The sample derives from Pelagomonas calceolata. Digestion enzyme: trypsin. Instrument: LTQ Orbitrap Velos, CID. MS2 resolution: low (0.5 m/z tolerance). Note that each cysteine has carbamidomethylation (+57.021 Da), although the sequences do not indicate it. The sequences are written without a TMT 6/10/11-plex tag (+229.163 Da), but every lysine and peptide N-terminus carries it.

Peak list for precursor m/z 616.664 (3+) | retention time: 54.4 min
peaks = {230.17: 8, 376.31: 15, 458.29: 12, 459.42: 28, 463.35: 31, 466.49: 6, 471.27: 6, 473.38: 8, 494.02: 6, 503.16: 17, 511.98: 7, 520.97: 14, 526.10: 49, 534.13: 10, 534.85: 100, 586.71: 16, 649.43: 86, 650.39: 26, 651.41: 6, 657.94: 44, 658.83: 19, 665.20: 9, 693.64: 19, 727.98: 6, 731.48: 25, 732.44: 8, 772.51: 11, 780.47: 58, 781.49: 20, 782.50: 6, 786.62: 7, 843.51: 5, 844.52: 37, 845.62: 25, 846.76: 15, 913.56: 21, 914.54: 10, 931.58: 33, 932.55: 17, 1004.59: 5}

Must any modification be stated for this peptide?
No, none.

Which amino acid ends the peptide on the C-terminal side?
Lysine (K)

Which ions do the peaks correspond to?
376.31	y1
463.35	y2
649.43	y4
780.47	y5
459.42	y6^2
1004.59	y7
731.48	b4
844.52	b5
931.58	b6
466.49	b6^2
534.85	b7^2
657.94	b9^2
693.64	b10^2
494.02	y7-H2O^2
913.56	b6-H2O
526.10	b7-H2O^2
727.98	b11-H2O^2
503.16	y7^2 or b2
650.39	y4 isotope
732.44	b4 isotope
781.49	y5 isotope
845.62	b5 isotope
914.54	b6-H2O isotope
932.55	b6 isotope

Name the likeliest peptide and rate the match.
CLDLISHMDASK
Assignment confidence: 99%

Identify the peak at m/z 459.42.
The peak at m/z 459.42 belongs to y6^2, i.e. the last 6 residues (HMDASK), charge 2+.

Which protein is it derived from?
glyceraldehyde-3-phosphate dehydrogenase (phosphorylating) (PECAL_3P12750, A0A8J2WJN6), residues 675 to 686 (not unique: other genes encoding it, 1).